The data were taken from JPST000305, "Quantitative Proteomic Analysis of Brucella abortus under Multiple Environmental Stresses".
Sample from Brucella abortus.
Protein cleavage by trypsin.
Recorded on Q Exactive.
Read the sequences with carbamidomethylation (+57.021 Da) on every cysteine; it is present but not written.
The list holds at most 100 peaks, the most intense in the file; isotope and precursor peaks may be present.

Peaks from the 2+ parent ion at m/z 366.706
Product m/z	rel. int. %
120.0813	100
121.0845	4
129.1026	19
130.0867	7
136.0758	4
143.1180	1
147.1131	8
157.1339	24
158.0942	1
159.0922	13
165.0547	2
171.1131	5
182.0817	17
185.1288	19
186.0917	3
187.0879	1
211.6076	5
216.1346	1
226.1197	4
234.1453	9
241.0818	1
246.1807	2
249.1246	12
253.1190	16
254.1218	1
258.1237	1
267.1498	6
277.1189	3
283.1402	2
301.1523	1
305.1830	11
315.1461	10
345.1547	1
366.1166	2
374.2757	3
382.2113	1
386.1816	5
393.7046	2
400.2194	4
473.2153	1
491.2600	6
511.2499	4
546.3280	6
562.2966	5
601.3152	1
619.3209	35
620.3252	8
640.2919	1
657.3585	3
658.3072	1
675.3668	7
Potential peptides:
#1 IGAWASK (near certain)
PTMs: none | Calculated mass: 731.3966 Da | Explained intensity: 35% | Taxon: Brucella abortus | Observed mass: 731.397 Da
Ions assigned:
mz,ion
129.1026,y1-H2O
130.0867,y1-NH3
143.1180,a2
147.1131,y1
159.0922,immonium W
171.1131,b2
216.1346,y2-H2O
234.1453,y2
305.1830,y3
315.1461,GAW internal
345.1547,WAS internal
386.1816,GAWA internal
491.2600,y4
562.2966,y5
601.3152,y6-H2O
619.3209,y6
620.3252,y6 isotope